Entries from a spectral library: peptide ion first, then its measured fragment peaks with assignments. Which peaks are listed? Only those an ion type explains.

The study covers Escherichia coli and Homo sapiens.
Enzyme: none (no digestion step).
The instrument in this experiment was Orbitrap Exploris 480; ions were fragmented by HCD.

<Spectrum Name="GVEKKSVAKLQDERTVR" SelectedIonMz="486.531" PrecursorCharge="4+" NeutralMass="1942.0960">
<productMz>129.102 330.693 608.344 590.344 642.372 508.777 572.826 553.329 596.348 701.396 482.270 765.440 157.097 557.311 175.119 482.025 199.108 482.520 274.188</productMz>
<abundance>1000 487 145 140 130 120 109 103 87 85 81 78 67 66 51 49 44 44 42</abundance>
<ion>"a(2)" "y(5)^2" "y(10)^2" "b(16)^3" "b(12)^2" "y(8)^2" "y(9)^2" "y(14)^3" "y(15)^3" "y(12)^2" "prec-NH3^4" "y(13)^2" "b(2)" "b(15)^3" "y(1)" "prec-H2O^4" "b(4)-NH3^2" "prec-NH3^4+i" "y(2)"</ion>
</Spectrum>
Assignment confidence: 99%

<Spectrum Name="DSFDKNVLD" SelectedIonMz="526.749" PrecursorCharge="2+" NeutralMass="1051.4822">
<productMz>120.081 806.370 707.298 175.072 134.045 247.129 689.279 778.374 203.066 789.340 593.252 788.355 703.365 457.241 850.436 465.161 588.331</productMz>
<abundance>1000 746 520 307 234 176 141 140 140 135 134 115 101 81 81 78 75</abundance>
<ion>"imm. F" "b(7)" "b(6)" "a(2)" "y(1)" "y(2)" "b(6)-H2O" "a(7)" "b(2)" "b(7)-NH3" "b(5)" "b(7)-H2O" "y(6)" "int. DKNV" "y(7)" "b(4)" "y(5)"</ion>
</Spectrum>
Assignment confidence: 99%

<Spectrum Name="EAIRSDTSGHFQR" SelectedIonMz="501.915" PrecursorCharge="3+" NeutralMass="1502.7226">
<productMz>110.071 450.247 496.247 495.909 173.092 917.433 672.328 294.155 644.327 175.120 587.303 814.383 654.331 731.361 652.832 416.707 322.668 120.081 899.423 652.333 688.348 687.848 755.374 773.386 303.177 832.404 112.087</productMz>
<abundance>1000 529 472 459 365 319 279 250 219 207 187 156 150 143 142 142 128 125 120 116 115 109 108 106 92 86 74</abundance>
<ion>"imm. H" "y(3)" "prec-NH3^3" "prec-H2O^3" "a(2)" "b(9)" "b(6)" "y(4)^2" "y(5)" "y(1)" "y(4)" "y(7)-H2O" "b(6)-H2O" "y(6)" "y(11)^2+i" "y(7)^2" "y(5)^2" "imm. F" "b(9)-H2O" "y(11)^2" "y(12)^2+i" "y(12)^2" "b(7)-H2O" "b(7)" "y(2)" "y(7)" "imm. R-NH3"</ion>
</Spectrum>
Assignment confidence: 99%

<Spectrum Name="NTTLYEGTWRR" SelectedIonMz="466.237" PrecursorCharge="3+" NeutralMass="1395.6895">
<productMz>591.307 484.240 540.783 136.076 338.188 188.103 641.831 175.120 216.098 402.709 950.452 658.342 787.386 582.301 199.072 112.087 675.372 159.092 378.203 967.483 198.087 804.418</productMz>
<abundance>1000 895 877 370 354 278 222 205 179 176 146 143 125 124 56 54 45 43 43 41 41 38</abundance>
<ion>"y(9)^2" "y(7)^2" "y(8)^2" "imm. Y" "y(5)^2" "a(2)" "y(10)^2" "y(1)" "b(2)" "y(6)^2" "y(7)-NH3" "y(5)-NH3" "y(6)-NH3" "y(9)-H2O^2" "b(2)-NH3" "imm. R-NH3" "y(5)" "imm. W" "int. TLY" "y(7)" "b(2)-H2O" "y(6)"</ion>
</Spectrum>
Assignment confidence: 99%

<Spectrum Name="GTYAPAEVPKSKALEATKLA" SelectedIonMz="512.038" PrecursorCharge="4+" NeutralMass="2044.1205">
<productMz>136.076 551.658 131.082 159.077 298.140 628.882 304.129 397.209 778.461 575.342 827.486 203.139 743.445 826.984 742.937 733.931 632.361 678.417 816.476 503.324 1256.762 745.451 240.135 141.065 519.308 322.141</productMz>
<abundance>1000 417 276 241 232 226 164 151 149 109 108 97 97 97 84 69 68 64 57 56 55 47 43 42 42 38</abundance>
<ion>"imm. Y" "y(16)^3" "a(2)" "b(2)" "int. PAE" "y(12)^2" "b(3)-H2O" "int. PAEV" "y(15)^2" "y(17)^3" "y(16)^2+i" "y(2)" "y(14)^2+i" "y(16)^2" "y(14)^2" "y(14)-H2O^2" "y(6)" "y(13)^2" "y(8)" "y(5)" "y(12)" "y(7)" "int. APA" "b(2)-H2O" "y(15)^3" "b(3)"</ion>
</Spectrum>
Assignment confidence: 99%

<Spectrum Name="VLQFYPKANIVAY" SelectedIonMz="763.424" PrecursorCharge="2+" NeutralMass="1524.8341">
<productMz>120.081 136.076 182.081 1061.581 623.387 185.165 253.119 524.320 341.220 1174.663 213.160 875.498 876.489 651.352 488.290 947.540 389.221</productMz>
<abundance>1000 933 584 484 483 439 403 402 322 309 285 234 177 135 100 75 70</abundance>
<ion>"imm. F" "imm. Y" "y(1)" "b(9)" "int. PKANIV" "a(2)" "y(2)" "int. PKANI" "b(3)" "b(10)" "b(2)" "y(8)" "b(7)" "b(5)" "b(4)" "b(8)" "int. LQF"</ion>
</Spectrum>
Assignment confidence: 99%